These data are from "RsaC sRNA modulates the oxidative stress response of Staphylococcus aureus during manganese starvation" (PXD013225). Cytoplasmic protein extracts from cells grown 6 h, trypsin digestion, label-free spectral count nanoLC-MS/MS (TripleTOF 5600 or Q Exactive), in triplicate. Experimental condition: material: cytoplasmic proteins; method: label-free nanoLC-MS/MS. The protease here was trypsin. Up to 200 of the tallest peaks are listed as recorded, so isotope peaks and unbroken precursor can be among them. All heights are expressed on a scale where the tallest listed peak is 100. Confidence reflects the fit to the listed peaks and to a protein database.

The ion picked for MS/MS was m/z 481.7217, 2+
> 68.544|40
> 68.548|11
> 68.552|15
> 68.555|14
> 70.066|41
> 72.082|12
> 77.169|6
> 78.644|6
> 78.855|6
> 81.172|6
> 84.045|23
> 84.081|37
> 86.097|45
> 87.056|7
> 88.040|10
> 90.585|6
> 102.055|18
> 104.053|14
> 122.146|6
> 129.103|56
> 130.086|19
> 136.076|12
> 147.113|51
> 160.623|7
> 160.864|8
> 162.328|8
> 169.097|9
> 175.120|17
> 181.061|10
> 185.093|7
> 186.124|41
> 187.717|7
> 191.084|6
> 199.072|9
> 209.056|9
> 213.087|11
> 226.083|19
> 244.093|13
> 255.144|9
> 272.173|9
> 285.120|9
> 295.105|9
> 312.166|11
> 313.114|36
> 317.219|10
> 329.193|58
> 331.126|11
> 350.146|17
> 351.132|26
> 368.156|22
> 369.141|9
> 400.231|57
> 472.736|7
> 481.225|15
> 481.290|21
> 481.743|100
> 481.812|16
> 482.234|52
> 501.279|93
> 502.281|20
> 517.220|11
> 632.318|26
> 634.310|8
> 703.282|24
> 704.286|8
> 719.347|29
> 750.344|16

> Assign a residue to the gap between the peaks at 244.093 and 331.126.
Difference 87.033, in line with serine (S) (residue mass 87.032).

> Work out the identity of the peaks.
{"175.12": "y1 +R", "272.17": "y2 +P", "329.19": "y3 +G", "400.23": "y4 +A", "501.28": "y5 +T", "632.32": "y6 +M", "719.35": "y7 +S", "244.09": "b2 +EN", "331.13": "b3 +S", "255.14": "y2-NH3", "312.17": "y3-NH3", "226.08": "b2-H2O", "313.11": "b3-H2O", "102.06": "a1", "70.07": "Imm-P", "84.05": "Imm-E-H2O", "87.06": "Imm-N", "104.05": "Imm-M", "502.28": "y5 13C"}

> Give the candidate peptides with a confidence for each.
  ENSMTAGPR | 0.99

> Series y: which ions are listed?
y1, y2, y3, y4, y5, y6 and y7.

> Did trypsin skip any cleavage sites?
None present.

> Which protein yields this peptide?
Catalase-like protein (katB, Q9L4S2), residues 20 to 28 (not unique: other genes encoding it, 7).